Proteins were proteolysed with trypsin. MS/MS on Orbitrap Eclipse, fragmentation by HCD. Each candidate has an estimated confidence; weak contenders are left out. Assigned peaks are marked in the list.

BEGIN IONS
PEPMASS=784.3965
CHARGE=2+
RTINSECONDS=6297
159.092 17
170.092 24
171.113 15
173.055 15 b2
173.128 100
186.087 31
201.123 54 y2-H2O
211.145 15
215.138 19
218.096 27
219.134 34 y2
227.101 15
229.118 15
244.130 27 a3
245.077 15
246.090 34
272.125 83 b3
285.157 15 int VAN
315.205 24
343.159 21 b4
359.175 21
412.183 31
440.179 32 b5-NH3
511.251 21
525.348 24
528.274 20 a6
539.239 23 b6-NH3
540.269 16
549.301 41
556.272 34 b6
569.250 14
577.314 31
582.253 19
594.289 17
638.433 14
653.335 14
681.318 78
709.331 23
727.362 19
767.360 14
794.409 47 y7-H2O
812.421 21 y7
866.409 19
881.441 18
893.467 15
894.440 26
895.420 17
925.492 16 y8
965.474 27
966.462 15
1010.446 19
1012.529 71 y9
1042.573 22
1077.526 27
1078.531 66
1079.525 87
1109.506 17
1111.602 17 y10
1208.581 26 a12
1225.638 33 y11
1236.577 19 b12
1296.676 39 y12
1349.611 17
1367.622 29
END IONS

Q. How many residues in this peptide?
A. 15 residues.

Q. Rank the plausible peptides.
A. DGVANVSIEDHVISL, probability 0.99

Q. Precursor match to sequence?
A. Theoretical m/z = 784.4018, thus error = -6.7 ppm.

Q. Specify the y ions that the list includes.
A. y2, y7, y8, y9, y10, y11 and y12.